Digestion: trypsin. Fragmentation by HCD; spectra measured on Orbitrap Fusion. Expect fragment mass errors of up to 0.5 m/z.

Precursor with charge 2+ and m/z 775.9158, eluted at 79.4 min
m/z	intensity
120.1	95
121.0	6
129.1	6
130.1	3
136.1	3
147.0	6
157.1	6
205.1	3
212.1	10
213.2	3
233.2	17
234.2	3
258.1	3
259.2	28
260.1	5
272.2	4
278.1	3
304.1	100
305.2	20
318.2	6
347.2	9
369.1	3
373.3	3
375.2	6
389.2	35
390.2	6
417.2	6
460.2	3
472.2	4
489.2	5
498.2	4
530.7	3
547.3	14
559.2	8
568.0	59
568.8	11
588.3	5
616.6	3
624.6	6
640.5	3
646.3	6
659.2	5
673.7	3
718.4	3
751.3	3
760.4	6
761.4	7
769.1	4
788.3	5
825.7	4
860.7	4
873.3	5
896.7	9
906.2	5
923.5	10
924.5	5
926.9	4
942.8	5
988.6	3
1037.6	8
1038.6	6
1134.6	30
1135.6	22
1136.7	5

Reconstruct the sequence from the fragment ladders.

From precursor m/z 775.9158 and charge 2+, the neutral mass comes to 1549.817 Da.

Starting from water plus a proton (19.018), the y series reads from the C-terminus:
y1 147.0: +128.0 = K/Q
y3 347.2: +200.2 = a gap, perhaps A + E, or L/I + S, or T + V
y4 460.2: +113.0 = L/I
y5 547.3: +87.1 = S
y6 646.3: +99.0 = V
y7 760.4: +114.1 = N
y8 923.5: +163.1 = Y
y9 1037.6: +114.1 = N
y10 1134.6: +97.0 = P
Subtract the last y ion from the whole peptide (MH+): 416.2 = a gap (residues unknown)

Here is the b series, read from the N-terminus and starting from a proton (1.007):
b? 157.1: +156.1 = a gap, perhaps R, or G + V
b? 304.1: +147.0 = F
b? 417.2: +113.1 = L/I

Result: {156.1}FLPNYNVSL{200.2}(K/Q), incomplete where a mass is shown. Mass does not tell L from I, so L stands for either.

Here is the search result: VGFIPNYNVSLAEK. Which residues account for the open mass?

VG accounts for the 156.1 gap (calc. 156.090).
AE accounts for the 200.2 gap (calc. 200.080).
Total: 1549.814 Da calculated, 1549.817 Da from the precursor.

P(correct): 0.99
Marked peaks: 304.1 b3 | 120.1 Imm-F | 568.0 y10(2+) | 389.2 a4 | 1134.6 y10 | 259.2 y2-NH3 | 1135.6 y10 M+1 | 547.3 y5 | 923.5 y8 | 347.2 y3 | 1037.6 y9 | 760.4 y7 | 417.2 b4 | 147.0 y1 | 157.1 b2 | 1038.6 y9 M+1 | 646.3 y6 | 924.5 y8 M+1 | 258.1 y2-H2O | 460.2 y4 | 136.1 Imm-Y